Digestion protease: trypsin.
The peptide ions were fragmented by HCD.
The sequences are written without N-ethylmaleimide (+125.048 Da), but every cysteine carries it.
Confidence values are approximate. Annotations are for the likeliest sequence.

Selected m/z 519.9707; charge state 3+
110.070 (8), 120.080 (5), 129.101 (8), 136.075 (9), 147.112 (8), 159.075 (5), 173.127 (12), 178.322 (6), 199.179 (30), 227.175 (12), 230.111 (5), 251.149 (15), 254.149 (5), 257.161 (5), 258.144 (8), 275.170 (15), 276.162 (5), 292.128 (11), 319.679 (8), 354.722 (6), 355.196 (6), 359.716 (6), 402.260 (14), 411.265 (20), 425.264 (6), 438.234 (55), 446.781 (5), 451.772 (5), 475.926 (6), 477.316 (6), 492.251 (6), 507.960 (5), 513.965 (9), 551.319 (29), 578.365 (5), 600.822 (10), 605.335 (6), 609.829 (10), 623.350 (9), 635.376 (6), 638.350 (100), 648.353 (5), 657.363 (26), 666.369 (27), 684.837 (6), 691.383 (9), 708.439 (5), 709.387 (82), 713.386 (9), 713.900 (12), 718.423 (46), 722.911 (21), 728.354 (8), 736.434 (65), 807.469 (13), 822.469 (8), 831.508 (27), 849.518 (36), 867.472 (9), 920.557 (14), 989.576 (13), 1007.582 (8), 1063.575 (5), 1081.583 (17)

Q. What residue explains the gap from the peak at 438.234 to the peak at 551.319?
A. The difference is 113.085, which corresponds to leucine or isoleucine (L/I), residue mass 113.084.

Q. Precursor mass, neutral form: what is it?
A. 1556.890 Da, which is the difference m/z − 1.00728 multiplied by 3.

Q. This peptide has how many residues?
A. 14 amino acid residues.

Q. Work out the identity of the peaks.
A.
147.11	y1
275.17	y2
438.23	y3
551.32	y4
276.16	y4^2
638.35	y5
319.68	y5^2
709.39	y6
355.20	y6^2
822.47	y7
1081.58	y10
609.83	y11^2
666.37	y12^2
722.91	y13^2
227.18	b2
477.32	b4
578.37	b5
736.43	b7
849.52	b8
425.26	b8^2
920.56	b9
1007.58	b10
129.10	y1-H2O
257.16	y2-H2O
258.14	y2-NH3
691.38	y6-H2O
1063.58	y10-H2O
600.82	y11-H2O^2
657.36	y12-H2O^2
713.90	y13-H2O^2
718.42	b7-H2O
359.72	b7-H2O^2
831.51	b8-H2O
451.77	b9-H2O^2
989.58	b10-H2O
199.18	a2
708.44	a7
513.97	prec-H2O^3
159.08	int TG
251.15	int LH
292.13	int YQ
110.07	imm H
136.08	imm Y

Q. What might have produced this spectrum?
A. LLLHTGTLASIYQK (confidence 99%)

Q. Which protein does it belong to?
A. Myotubularin phosphatase domain-containing protein (Rt10032_c09g3899, A0A511KHN1, Rhodotorula toruloides), residues 553 to 566; it is shared, with other genes numbering 3.

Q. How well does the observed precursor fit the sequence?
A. With a calculated m/z of 519.9715, the error comes to -1.5 ppm.

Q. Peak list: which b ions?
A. b2, b4, b5, b7, b8, b9 and b10.